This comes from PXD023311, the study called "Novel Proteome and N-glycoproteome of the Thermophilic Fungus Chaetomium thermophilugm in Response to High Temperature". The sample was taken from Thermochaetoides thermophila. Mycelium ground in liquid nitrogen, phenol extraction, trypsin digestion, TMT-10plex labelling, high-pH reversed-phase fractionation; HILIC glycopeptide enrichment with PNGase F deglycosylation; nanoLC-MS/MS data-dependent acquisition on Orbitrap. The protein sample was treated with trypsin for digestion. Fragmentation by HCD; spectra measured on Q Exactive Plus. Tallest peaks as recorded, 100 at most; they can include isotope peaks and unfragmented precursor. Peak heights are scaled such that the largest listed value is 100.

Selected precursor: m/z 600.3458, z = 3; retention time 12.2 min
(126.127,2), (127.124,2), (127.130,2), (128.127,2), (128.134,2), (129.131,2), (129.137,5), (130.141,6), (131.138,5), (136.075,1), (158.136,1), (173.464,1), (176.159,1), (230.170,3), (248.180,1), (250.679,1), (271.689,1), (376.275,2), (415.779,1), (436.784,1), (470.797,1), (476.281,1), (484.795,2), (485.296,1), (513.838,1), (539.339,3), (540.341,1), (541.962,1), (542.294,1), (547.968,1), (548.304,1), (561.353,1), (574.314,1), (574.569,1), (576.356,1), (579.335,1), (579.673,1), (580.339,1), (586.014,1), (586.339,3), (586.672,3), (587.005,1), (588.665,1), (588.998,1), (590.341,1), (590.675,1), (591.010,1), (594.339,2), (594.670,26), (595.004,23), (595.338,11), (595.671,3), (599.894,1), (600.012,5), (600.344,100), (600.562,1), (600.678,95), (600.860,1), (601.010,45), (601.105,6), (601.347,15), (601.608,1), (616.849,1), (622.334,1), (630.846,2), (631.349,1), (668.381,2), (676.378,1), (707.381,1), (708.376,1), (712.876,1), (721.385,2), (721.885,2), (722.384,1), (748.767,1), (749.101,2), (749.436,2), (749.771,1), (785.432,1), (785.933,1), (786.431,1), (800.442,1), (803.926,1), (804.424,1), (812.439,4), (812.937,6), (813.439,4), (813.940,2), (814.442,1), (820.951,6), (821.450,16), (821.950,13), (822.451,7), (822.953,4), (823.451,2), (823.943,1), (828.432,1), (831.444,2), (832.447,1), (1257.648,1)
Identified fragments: 376.275 y1 +K[+229.1629], 539.339 y2 +Y, 668.381 y3 +E, 831.444 y4 +Y, 1257.648 y8, 707.381 y9^2 +R, 271.689 b2^2 +[+229.1629]-RR, 484.795 b6^2, 630.846 b8^2 +YE, 476.281 b6-17^2, 622.334 b8-17^2, 594.339 precursor-18^3, 594.670 precursor-17^3, 600.344 precursor^3, 136.075 imm(Y), 230.170 whole tag, 126.127 reporter, 127.124 reporter, 127.130 reporter, 128.127 reporter, 128.134 reporter, 129.131 reporter, 129.137 reporter, 130.141 reporter, 131.138 reporter, 485.296 b6^2+i, 540.341 y2+i, 595.004 precursor-17^3+i, 595.338 precursor-17^3+2i, 595.671 precursor-17^3+3i, 600.678 precursor^3+i, 601.010 precursor^3+2i, 601.347 precursor^3+3i, 631.349 b8^2+i, 832.447 y4+i
Top hit: [+229.1629]-RRPLSEYEYK[+229.1629] (confidence 99%)
Modifications: a TMT 6/10/11-plex tag on the N-terminus and a TMT 6/10/11-plex tag on K10 | Chemical formula: C76[13C]8H133N19[15N]2O22 | Monoisotopic mass: 1798.0143 Da | Intensity explained: 74% | Bonds covered: 6 of 9 | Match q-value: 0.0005 | Protein: Glutamate dehydrogenase (CTHT_0027970, G0S7F6) | Residues: 278-287 | Species: Chaetomium thermophilum | Precursor neutral mass: 1798.016 Da | Residues the ladder does not order: P3-E6